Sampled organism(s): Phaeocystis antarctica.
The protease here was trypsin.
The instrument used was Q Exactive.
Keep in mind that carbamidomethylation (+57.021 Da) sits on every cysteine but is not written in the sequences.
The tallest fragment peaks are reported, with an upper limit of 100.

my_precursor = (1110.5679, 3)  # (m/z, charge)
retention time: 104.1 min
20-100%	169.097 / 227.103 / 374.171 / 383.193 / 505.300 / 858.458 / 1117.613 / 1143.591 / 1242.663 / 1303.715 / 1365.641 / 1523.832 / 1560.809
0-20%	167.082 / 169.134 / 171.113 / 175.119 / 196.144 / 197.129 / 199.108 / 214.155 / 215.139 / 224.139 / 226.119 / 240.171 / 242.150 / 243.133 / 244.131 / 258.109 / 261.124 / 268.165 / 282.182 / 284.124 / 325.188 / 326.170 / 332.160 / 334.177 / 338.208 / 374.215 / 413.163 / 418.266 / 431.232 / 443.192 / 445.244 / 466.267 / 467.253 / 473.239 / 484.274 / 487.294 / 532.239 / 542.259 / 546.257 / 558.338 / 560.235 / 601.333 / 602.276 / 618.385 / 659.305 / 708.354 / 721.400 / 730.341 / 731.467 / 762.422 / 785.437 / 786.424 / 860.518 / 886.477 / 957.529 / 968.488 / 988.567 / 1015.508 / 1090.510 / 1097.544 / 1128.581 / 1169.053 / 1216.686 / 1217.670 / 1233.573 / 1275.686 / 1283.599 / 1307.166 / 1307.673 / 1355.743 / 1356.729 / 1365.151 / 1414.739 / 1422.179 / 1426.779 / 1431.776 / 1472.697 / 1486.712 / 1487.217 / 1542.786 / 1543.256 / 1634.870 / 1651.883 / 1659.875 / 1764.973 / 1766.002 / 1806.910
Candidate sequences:
- GIYPAVDPLDSTSTM[Oxidation]LQPAIVGEVHYAIAQR via the M+1 peak - 85%
Modifications: oxidation on M15; Elemental formula: C148H234N38O47S; Matched intensity: 38%; Cleavages seen: 19 of 30; Protein's organism: Phaeocystis antarctica; Measured neutral mass: 3328.682 Da (M+1 peak)
Fragment matches: 1523.832 (y14) | 383.193 (internal-PAVD) | 1143.591 (y10) | 1242.663 (y11) | 858.458 (y7) | 175.119 (y1) | 268.165 (internal-PAV) | 721.400 (y6) | 762.422 (y14++) | 1355.743 (y12) | 558.338 (y5) | 1307.673 (y24++ iso1) | 374.215 (y3) | 326.170 (internal-DPL) | 957.529 (y8) | 282.182 (internal-PAI) | 1651.883 (y15) | 1764.973 (y16) | 1426.779 (y13) | 487.294 (y4) | 445.244 (internal-IYPA) | 171.113 (b2) | 601.333 (b6) | 1307.166 (y24++) | 332.160 (internal-YPA) | 334.177 (b3) | 431.232 (b4) | 1634.870 (y15-NH3)